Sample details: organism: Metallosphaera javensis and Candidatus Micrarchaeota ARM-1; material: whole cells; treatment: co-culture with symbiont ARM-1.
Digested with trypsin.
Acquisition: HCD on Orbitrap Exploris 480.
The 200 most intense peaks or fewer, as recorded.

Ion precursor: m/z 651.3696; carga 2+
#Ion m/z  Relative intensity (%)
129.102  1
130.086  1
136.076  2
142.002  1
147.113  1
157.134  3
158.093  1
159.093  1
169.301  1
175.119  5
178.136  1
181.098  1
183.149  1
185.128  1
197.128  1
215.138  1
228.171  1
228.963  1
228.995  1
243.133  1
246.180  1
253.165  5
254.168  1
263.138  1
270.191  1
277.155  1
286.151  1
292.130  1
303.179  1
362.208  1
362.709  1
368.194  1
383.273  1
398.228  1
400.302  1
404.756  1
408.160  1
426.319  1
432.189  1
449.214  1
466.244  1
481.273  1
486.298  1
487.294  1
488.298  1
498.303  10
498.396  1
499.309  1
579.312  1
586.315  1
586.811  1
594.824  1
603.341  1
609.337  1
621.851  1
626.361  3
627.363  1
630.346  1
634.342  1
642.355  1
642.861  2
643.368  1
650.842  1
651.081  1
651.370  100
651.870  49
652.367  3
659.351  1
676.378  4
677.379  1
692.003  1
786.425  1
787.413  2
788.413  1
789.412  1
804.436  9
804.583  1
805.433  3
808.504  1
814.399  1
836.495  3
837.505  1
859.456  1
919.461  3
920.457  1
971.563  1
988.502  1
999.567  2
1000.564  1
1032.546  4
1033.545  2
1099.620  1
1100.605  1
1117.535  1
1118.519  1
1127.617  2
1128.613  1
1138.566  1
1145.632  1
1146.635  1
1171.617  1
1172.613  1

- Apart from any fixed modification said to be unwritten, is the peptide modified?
  No, none.

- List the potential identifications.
    LRLDQPLYQR (0.99)

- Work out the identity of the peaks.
  136.08,imm(Y)
158.09,y1-NH3
175.12,y1
253.17,b2-NH3
254.17,b2-NH3 M+1
270.19,b2
277.16,internal LY
286.15,y2-NH3
292.13,internal YQ
303.18,y2
362.21,b6++
362.71,b6++ M+1
383.27,b3
449.21,y3-NH3
466.24,y3
481.27,b4-NH3
498.30,b4
499.31,b4 M+1
586.32,y9-NH3++
594.82,y9++
609.34,b5-NH3
626.36,b5
627.36,b5 M+1
642.36,prec-H2O++
642.86,prec-NH3++
651.37,prec++
651.87,prec++ M+1
652.37,prec++ M+2
659.35,y5-NH3
676.38,y5
677.38,y5 M+1
787.41,y6-NH3
788.41,y6-NH3 M+1
789.41,y6-NH3 M+2
804.44,y6
805.43,y6 M+1
808.50,a7
836.50,b7
837.51,b7 M+1
919.46,y7
920.46,y7 M+1
971.56,a8
999.57,b8
1000.56,b8 M+1
1032.55,y8
1033.55,y8 M+1
1099.62,a9
1127.62,b9
1128.61,b9 M+1
1171.62,y9-NH3
1172.61,y9-NH3 M+1

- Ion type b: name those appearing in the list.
  b2, b3, b4, b5, b6, b7, b8 and b9.

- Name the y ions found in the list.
  y1, y2, y3, y5, y6, y7, y8 and y9.